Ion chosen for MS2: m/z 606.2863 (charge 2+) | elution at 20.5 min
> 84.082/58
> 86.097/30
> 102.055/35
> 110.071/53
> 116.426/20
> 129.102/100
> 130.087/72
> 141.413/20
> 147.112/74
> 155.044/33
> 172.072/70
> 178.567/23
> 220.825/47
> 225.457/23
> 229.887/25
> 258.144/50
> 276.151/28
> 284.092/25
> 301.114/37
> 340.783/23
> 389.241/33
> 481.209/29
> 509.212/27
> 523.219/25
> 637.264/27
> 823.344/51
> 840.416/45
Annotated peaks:
147.112: y1 +K
276.151: y2 +E
389.241: y3 +L
840.416: y7
172.072: b2 +GN
301.114: b3 +E
509.212: b5 +AH
637.264: b6 +Q
823.344: b8 +AD
129.102: y1-H2O
130.087: y1-NH3
258.144: y2-H2O
155.044: b2-NH3
284.092: b3-NH3
84.082: immonium K-NH3
86.097: immonium L/I
102.055: immonium E
110.071: immonium H
Best candidate: GNEAHQADLEK (near certain, 99%)
Mods: none; Mass error: +0.2 ppm; Share of listed intensity explained: 78%; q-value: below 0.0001; Precursor neutral mass: 1210.558 Da

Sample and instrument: Organisms in this study: Streptococcus pneumoniae TIGR4 and Streptococcus pneumoniae D39. Cell lysates of Streptococcus pneumoniae strains TIGR4, a TIGR4 prp deletion mutant and D39 were fractionated by size-exclusion chromatography to identify an unknown protease. Protein bands from SDS-PAGE of the collected fractions were excised and identified by LC-MS/MS. Proteins were proteolysed with trypsin. Instrument for these spectra: Q Exactive HF.